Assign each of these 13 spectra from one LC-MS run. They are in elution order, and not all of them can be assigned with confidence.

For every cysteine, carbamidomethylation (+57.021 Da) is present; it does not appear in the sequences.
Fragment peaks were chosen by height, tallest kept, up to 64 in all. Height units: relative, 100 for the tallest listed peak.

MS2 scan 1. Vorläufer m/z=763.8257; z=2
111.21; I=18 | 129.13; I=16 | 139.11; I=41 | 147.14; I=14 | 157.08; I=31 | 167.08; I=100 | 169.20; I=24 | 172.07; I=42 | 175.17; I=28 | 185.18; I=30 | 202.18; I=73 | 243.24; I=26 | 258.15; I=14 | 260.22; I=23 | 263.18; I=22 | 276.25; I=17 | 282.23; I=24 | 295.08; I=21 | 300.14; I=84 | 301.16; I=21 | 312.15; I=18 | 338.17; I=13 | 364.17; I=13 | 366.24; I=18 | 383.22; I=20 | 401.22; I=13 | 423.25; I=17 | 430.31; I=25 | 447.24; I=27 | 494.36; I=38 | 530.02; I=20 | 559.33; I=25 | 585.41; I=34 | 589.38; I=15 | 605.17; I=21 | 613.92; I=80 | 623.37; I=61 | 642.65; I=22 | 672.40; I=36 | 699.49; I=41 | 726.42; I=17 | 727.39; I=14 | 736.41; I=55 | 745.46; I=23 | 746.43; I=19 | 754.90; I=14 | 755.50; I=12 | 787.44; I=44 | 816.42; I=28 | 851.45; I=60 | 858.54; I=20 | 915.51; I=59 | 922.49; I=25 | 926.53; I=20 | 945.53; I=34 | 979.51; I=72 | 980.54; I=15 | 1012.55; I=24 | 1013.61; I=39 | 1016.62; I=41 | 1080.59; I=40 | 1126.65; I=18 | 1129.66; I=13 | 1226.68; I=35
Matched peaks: y1 (175.17) | y2 (276.25) | y3 (423.25) | y4 (494.36) | y5 (623.37) | y6 (736.41) | y7 (851.45) | b2 (185.18) | b3 (300.14) | b6 (589.38) | b2-H2O (167.08) | b3-H2O (282.23) | a2 or y1-H2O (157.08) | precursor-H2O^2 (754.90)
Candidate: (ac)-AADMTGSDIEAM(ox)TR - 0.80 or (ac)-AADM(ox)TGSDIEAMTR - 0.05
Too few site-determining ions to place the modification firmly.

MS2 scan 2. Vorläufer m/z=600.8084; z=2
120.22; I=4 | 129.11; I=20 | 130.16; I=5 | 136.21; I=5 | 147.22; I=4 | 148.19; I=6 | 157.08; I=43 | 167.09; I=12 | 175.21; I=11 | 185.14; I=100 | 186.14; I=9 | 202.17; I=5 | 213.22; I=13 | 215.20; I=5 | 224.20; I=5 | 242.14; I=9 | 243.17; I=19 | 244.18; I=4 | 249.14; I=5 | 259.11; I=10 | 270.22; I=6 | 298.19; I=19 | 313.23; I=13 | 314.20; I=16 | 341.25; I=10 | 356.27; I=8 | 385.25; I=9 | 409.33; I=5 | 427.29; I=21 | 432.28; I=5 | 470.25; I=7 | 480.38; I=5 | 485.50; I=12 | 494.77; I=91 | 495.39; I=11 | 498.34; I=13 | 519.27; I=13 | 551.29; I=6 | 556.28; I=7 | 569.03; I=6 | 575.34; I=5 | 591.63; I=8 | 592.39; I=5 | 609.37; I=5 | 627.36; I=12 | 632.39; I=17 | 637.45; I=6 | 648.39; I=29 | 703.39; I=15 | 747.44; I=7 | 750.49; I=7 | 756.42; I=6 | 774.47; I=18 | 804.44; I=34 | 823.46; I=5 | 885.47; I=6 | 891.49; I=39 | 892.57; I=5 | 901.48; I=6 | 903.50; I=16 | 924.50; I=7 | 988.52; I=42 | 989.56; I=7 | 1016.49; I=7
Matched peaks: y1 (148.19) | y5 (575.34) | y6 (632.39) | y7 (703.39) | y8 (774.47) | y9 (903.50) | y10 (1016.49) | b2 (185.14) | b3 (298.19) | b4 (427.29) | b5 (498.34) | b10 (924.50) | y2-H2O (259.11) | y8-H2O (756.42) | y9-H2O (885.47) | b2-H2O (167.09) | b4-H2O (409.33) | b5-H2O (480.38) | b6-H2O (551.29) | b7-NH3 (609.37) | a2 (157.08) | a3 (270.22) | a5 (470.25)
Candidate: (ac)-AAIEAAGGKIEE - 0.75

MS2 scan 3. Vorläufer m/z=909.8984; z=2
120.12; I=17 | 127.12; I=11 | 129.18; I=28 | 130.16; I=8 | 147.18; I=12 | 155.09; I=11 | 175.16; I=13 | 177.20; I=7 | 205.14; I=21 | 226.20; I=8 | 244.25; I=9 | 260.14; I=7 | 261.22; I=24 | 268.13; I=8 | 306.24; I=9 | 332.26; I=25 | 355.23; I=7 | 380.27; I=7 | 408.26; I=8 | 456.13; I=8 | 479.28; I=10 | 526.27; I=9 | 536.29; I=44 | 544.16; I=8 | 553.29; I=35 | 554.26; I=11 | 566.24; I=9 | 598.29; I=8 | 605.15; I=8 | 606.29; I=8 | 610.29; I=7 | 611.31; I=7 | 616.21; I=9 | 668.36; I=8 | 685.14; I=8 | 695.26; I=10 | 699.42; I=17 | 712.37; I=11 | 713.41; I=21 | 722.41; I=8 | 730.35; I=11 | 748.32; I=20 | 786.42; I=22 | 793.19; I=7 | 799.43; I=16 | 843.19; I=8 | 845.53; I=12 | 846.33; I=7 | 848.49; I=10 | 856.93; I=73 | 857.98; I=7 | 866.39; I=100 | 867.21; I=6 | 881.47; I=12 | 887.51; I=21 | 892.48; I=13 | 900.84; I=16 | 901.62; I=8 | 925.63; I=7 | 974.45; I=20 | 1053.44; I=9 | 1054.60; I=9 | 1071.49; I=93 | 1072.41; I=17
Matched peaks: y1 (147.18) | y2 (261.22) | y3 (332.26) | y4 (479.28) | y5 (536.29) | y6 (699.42) | y7 (786.42) | y8 (887.51) | y9 (974.45) | y10 (1071.49) | b2 (205.14) | b3 (306.24) | b8 (748.32) | b9 (845.53) | y1-H2O (129.18) | y2-NH3 (244.25) | b7-H2O (616.21) | b8-H2O (730.35) | a2 (177.20) | a7 (606.29) | precursor-H2O^2 (900.84) | b9 M+1 (846.33) | y10 M+1 (1072.41)
Candidate: FGTSN(-nh3)GSNPSTSYGFANK - 0.55 or FGTSNGSN(-nh3)PSTSYGFANK - 0.15
Too few site-determining ions to place the modification firmly.

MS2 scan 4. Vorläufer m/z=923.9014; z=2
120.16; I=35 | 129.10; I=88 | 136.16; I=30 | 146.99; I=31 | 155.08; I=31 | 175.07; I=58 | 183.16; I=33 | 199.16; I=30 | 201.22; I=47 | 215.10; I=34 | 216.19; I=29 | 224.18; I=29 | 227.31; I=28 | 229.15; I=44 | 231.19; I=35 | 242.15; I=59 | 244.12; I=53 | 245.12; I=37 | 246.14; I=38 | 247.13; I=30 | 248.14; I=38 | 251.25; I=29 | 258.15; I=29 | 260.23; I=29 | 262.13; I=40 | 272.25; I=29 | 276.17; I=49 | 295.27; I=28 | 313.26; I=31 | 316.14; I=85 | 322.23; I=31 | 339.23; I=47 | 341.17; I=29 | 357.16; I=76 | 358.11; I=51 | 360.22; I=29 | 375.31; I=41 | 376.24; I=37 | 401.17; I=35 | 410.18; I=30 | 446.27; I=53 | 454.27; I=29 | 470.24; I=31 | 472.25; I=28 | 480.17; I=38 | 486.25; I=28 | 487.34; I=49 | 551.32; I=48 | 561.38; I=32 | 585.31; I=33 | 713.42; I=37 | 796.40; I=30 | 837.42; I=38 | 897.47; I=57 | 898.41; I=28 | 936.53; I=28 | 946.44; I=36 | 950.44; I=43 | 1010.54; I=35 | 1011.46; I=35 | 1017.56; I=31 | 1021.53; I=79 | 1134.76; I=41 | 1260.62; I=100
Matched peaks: y1 (175.07) | y2 (322.23) | y6 (796.40) | y7 (897.47) | y8 (1010.54) | b2 (201.22) | b3 (316.14) | b2-H2O (183.16) | F immonium (120.16) | y7 M+1 (898.41)
Candidate: AEDMFNQLTDETEFR as its M+1 isotope - 0.90
Modifications: none
Chemical formula: C78H116N20O30S
Share of listed intensity explained: 17%
Bond coverage: 7 of 14
Stretches of unproven order: A1-E2, M4-Q7, D10-E13

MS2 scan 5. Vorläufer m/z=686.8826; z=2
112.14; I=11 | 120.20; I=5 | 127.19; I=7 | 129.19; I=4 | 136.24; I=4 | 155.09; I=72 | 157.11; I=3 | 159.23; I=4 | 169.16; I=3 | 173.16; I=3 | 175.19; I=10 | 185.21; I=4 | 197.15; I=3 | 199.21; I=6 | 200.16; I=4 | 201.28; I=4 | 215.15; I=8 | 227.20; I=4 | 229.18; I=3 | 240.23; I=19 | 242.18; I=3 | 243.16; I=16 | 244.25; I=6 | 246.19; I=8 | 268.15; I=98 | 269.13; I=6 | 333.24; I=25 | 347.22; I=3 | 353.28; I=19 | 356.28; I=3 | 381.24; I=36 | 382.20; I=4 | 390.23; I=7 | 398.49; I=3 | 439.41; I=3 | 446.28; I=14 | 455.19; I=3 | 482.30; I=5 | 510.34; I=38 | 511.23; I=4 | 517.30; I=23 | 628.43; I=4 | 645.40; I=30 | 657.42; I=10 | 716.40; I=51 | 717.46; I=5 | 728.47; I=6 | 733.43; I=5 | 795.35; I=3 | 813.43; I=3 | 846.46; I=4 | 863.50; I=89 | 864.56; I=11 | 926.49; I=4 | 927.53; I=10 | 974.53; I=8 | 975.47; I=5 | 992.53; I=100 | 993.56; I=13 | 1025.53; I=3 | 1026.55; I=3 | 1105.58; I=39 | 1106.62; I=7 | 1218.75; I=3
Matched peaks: y1 (175.19) | y2 (246.19) | y3 (333.24) | y4 (446.28) | y5 (517.30) | y6 (645.40) | y7 (716.40) | y8 (863.50) | y9 (992.53) | y10 (1105.58) | y11 (1218.75) | b2 (155.09) | b3 (268.15) | b4 (381.24) | b5 (510.34) | b6 (657.42) | b7 (728.47) | b9 (927.53) | y1-H2O (157.11) | y2-NH3 (229.18) | y6-NH3 (628.43) | y8-NH3 (846.46) | y9-H2O (974.53) | a2 (127.19) | a3 (240.23) | a4 (353.28) | a5 (482.30) | F immonium (120.20) | b4 M+1 (382.20) | b5 M+1 (511.23) | y7 M+1 (717.46) | y8 M+1 (864.56) | y9 M+1 (993.56) | y10 M+1 (1106.62)
Candidate: (+26)-AGIIEFAQALSAR - 0.90
Modifications: an acetaldehyde adduct on the N-terminus
Share of listed intensity explained: 84%
Bond coverage: 11 of 12
Stretches of unproven order: A1-G2

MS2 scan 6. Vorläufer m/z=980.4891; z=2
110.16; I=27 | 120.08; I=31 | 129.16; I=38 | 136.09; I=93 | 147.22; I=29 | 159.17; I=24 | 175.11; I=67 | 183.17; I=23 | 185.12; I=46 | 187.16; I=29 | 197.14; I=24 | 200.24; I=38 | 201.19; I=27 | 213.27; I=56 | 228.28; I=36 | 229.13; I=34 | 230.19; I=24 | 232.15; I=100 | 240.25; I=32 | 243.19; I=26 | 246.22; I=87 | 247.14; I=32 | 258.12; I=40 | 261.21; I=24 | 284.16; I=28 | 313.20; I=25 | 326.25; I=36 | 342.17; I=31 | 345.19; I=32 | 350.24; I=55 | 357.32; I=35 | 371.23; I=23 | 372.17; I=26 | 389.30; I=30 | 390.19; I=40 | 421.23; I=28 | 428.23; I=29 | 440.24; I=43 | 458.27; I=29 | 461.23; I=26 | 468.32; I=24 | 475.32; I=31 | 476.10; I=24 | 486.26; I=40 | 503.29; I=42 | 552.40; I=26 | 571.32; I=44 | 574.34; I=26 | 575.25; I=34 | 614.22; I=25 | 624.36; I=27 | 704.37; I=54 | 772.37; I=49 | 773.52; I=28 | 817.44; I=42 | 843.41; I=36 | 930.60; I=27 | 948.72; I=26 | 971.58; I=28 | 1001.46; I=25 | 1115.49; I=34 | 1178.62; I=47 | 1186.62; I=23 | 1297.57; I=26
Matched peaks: y1 (175.11) | y2 (232.15) | y4 (461.23) | y5 (575.25) | y6 (704.37) | y7 (817.44) | y8 (930.60) | y9 (1001.46) | y10 (1115.49) | y11 (1186.62) | b4 (390.19) | b5 (503.29) | b3-H2O (258.12) | b4-H2O (372.17) | b5-NH3 (486.26) | a5 (475.32) | precursor-H2O^2 (971.58)
Candidate: STSNILSAANALIENNN(deam)GR - 0.95
Modifications: deamidation on N17
Chemical formula: C79H134N26O32
Share of listed intensity explained: 30%
Bond coverage: 12 of 18
Stretches of unproven order: S1-N4, L6-A8, N16-N17

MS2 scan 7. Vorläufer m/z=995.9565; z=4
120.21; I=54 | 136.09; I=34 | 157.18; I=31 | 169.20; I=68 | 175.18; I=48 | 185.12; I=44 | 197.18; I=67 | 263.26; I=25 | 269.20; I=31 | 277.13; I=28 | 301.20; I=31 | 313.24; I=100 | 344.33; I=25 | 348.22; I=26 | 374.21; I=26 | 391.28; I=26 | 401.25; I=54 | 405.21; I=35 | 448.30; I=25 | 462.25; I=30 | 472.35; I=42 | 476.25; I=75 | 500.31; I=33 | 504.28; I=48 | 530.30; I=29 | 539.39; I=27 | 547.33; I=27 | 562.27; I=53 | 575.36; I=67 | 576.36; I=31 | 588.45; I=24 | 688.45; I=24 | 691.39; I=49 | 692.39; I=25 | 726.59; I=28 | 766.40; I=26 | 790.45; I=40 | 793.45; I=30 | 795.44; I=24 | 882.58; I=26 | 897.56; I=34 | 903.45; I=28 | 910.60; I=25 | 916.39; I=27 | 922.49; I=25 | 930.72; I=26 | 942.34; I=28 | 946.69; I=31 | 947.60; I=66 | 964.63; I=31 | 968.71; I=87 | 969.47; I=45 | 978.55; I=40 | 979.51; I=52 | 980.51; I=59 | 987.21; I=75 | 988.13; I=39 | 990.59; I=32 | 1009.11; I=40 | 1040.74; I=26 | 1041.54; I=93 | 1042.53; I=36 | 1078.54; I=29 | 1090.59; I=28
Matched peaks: nothing assigned
Candidate: no confident match

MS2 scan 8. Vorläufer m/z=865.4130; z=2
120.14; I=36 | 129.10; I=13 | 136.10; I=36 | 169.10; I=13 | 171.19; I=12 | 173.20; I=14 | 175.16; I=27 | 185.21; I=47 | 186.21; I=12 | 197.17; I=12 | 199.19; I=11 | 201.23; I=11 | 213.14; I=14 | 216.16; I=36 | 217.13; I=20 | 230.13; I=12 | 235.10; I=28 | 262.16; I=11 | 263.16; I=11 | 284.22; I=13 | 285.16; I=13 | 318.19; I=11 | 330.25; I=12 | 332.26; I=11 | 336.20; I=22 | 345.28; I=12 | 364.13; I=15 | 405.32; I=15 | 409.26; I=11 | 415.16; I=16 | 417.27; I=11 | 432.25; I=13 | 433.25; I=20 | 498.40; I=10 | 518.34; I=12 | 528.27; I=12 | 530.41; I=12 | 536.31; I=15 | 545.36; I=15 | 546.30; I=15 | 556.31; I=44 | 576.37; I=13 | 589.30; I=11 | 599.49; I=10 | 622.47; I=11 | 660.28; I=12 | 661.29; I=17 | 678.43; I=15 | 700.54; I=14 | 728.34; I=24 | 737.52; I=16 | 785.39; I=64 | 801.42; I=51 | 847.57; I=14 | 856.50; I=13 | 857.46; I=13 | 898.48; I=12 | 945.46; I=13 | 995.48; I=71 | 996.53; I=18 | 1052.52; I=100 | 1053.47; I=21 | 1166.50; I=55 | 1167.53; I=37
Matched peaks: y1 (175.16) | y3 (409.26) | y4 (556.31) | y6 (728.34) | y7 (785.39) | y8 (898.48) | y9 (995.48) | y9^2 (498.40) | y10 (1052.52) | y11 (1167.53) | b2 (216.16) | b6 (678.43) | b9 (945.46) | b4-H2O (432.25) | b4-NH3 (433.25) | b5-H2O (545.36) | b5-NH3 (546.30) | b6-H2O (660.28) | b6-NH3 (661.29) | precursor-H2O^2 (856.50) | F immonium (120.14) | y9 M+1 (996.53) | y10 M+1 (1053.47)
Candidate: TNFSLN(deam)GPLGGDFSFR - 0.90 or TN(deam)FSLNGPLGGDFSFR - 0.10
Too few site-determining ions to place the modification firmly.
Modifications: deamidation on N6
Chemical formula: C78H112N20O25
Share of listed intensity explained: 48%
Bond coverage: 10 of 15
Stretches of unproven order: T1-N2, F3-L5, G11-D12, S14-F15

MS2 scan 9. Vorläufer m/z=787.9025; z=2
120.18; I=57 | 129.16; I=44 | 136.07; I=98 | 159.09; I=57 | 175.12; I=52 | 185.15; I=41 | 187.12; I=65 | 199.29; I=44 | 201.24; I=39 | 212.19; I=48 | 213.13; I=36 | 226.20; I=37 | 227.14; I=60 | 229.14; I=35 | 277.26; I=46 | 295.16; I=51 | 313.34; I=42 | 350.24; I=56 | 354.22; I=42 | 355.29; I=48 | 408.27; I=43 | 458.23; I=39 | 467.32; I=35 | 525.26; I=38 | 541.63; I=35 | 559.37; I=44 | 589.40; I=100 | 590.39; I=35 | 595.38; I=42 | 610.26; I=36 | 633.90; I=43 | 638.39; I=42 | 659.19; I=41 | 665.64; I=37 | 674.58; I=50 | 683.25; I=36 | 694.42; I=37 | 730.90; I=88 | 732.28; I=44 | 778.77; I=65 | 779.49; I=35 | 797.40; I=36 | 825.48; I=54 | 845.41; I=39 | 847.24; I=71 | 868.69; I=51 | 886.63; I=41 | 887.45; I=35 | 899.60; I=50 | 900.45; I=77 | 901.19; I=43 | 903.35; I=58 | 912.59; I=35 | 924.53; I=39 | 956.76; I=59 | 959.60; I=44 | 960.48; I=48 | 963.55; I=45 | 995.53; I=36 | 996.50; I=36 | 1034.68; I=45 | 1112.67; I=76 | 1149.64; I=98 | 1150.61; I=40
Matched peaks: y1 (175.12) | y5 (559.37) | y7 (963.55) | y8 (1034.68) | y9 (1149.64) | y12^2 (730.90) | b2 (212.19) | b3 (313.34) | b3-H2O (295.16) | b4-H2O (408.27) | precursor-H2O^2 (778.77) | W immonium (159.09) | y9 M+1 (1150.61)
Candidate: NPTIDAWW(diox)ALLSR - 0.40 or NPTIDAW(diox)WALLSR - 0.40 or NPTLDAW(diox)WALLSR - 0.10

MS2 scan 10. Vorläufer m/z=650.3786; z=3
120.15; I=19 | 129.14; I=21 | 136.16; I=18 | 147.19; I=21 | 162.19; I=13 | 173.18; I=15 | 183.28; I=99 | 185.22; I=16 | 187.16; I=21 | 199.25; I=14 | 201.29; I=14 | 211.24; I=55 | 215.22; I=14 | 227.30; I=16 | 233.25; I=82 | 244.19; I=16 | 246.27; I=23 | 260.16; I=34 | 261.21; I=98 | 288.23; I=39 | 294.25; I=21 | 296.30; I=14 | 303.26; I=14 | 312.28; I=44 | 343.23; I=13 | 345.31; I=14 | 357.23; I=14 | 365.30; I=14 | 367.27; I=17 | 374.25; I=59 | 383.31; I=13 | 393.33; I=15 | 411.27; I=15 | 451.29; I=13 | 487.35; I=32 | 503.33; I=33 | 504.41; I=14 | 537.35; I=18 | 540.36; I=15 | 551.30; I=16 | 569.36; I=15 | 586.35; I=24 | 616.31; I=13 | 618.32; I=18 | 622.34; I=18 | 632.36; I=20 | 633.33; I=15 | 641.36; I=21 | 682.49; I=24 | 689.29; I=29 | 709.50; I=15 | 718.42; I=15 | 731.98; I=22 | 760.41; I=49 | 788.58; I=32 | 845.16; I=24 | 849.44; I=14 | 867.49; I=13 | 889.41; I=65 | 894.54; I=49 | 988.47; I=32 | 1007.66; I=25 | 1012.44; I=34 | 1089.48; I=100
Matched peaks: y1 (147.19) | y2 (246.27) | y3 (345.31) | y3^2 (173.18) | y6 (709.50) | y8 (894.54) | y9 (1007.66) | y12^2 (682.49) | y13^2 (731.98) | y14^2 (788.58) | y15^2 (845.16) | b2 (261.21) | b3 (374.25) | b4 (487.35) | b5 (586.35) | b12^2 (689.29) | y1-H2O (129.14) | a1 (162.19) | a2 (233.25) | Y immonium (136.16)
Candidate: (+26)-YALLVDQLIGQHQVVVK - 0.80

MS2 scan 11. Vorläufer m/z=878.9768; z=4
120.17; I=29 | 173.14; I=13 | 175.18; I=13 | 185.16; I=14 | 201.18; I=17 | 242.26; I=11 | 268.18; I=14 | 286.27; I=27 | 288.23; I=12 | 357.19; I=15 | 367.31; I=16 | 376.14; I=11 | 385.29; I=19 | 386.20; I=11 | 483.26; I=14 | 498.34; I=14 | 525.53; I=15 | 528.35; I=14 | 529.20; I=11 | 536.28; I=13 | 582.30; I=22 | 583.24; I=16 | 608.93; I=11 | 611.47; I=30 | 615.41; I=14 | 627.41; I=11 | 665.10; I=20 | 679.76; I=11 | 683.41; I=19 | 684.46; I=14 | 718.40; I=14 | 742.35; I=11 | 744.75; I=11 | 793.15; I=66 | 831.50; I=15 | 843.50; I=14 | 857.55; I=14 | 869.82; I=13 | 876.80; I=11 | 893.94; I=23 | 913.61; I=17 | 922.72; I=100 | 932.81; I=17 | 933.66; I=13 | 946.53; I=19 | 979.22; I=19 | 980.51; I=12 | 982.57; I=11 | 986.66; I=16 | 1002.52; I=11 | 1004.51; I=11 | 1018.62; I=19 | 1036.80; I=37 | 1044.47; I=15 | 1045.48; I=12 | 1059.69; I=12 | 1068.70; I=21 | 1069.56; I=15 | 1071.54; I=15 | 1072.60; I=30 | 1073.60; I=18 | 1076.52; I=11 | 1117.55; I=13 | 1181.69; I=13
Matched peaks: y1 (175.18) | y2 (288.23) | y6 (683.41) | y9 (980.51) | y10 (1117.55) | y15^2 (793.15) | y17^2 (893.94) | y18^2 (922.72) | y19^2 (979.22) | y20^2 (1036.80) | y31^3 (1072.60) | b5 (498.34) | b6 (611.47) | b11 (1068.70) | b12 (1181.69) | b13^2 (665.10) | y3-NH3 (385.29) | F immonium (120.17) | b11 M+1 (1069.56)
Candidate: KVAAQIPN(deam)GSTLFIDIGTTPEAVAHALLGHSNLR - 0.85
Modifications: deamidation on N8
Chemical formula: C156H254N44O48
Share of listed intensity explained: 44%
Bond coverage: 16 of 33
Stretches of unproven order: K1-A3, A4-Q5, P7-T11, P20-A24, A26-L28, G29-N32

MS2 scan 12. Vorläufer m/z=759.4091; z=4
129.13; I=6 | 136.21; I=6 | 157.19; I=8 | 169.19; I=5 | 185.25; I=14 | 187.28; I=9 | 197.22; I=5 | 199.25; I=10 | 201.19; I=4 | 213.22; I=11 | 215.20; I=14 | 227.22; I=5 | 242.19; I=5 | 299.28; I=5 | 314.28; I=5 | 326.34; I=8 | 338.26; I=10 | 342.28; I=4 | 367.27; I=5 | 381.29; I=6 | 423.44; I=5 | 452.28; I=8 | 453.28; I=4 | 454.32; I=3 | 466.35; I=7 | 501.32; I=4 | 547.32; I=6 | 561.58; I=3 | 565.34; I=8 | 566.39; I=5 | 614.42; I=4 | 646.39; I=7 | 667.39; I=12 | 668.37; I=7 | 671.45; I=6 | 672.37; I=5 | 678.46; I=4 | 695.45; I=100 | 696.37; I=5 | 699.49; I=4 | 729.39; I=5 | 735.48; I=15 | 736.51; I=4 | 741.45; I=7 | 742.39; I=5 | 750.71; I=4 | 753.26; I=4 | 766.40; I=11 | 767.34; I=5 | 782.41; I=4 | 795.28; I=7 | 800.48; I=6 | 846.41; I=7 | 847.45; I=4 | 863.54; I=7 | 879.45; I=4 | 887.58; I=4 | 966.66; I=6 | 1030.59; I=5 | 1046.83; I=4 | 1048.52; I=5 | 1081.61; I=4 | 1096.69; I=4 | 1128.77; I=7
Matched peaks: y3 (381.29) | y4 (452.28) | y5 (565.34) | y6 (678.46) | y7 (735.48) | y8 (863.54) | b2 (213.22) | b3 (326.34) | y1-H2O (129.13) | y5-H2O (547.32) | a2 (185.25) | Y immonium (136.21) | y7 M+1 (736.51)
Candidate: VLLLDNLSDYIKPGMSVEAIQGIIASM(ox)K - 0.90
Modifications: oxidation on M27
Chemical formula: C135H228N32O42S2
Share of listed intensity explained: 21%
Bond coverage: 8 of 27
Stretches of unproven order: V1-L2, L4-I20, S26-K28

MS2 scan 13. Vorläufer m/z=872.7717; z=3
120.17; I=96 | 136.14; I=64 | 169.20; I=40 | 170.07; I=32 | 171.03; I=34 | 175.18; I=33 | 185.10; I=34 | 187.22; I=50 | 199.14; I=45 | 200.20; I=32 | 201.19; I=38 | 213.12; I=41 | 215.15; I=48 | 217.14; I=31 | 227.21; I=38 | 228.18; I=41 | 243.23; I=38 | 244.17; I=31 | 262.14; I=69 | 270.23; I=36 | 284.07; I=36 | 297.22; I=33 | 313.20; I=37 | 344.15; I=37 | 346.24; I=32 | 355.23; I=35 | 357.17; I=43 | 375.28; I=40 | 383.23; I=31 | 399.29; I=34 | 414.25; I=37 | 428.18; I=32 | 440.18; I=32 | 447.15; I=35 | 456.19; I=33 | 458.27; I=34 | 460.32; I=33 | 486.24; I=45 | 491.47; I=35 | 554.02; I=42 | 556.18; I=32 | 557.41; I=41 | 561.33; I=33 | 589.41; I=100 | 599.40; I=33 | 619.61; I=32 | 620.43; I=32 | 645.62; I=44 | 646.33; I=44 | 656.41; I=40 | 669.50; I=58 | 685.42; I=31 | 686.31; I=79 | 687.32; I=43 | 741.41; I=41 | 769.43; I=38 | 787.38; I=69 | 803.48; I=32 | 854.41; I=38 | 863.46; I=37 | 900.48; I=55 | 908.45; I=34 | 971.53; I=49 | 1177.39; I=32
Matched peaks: y1 (175.18) | y4 (460.32) | y5 (589.41) | y6 (686.31) | y7 (787.38) | y8 (900.48) | y9 (971.53) | b6^2 (313.20) | b9 (908.45) | F immonium (120.17) | Y immonium (136.14) | y6 M+1 (687.32)
Candidate: DHDTGVSPVFAGGIEYAITPEIATR - 0.85
Modifications: none
Chemical formula: C116H178N30O39
Share of listed intensity explained: 26%
Bond coverage: 9 of 24
Stretches of unproven order: D1-V6, S7-V9, F10-Y16, I22-T24

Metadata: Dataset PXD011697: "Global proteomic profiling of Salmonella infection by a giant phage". Sample conditions: organism: Salmonella enterica serovar Typhimurium; material: cells; medium: M9CA medium with glucose. Peptides were produced with trypsin as the protease. The instrument in this experiment was Orbitrap Fusion Lumos. Fragment masses are of low resolution, good to about 0.5 m/z.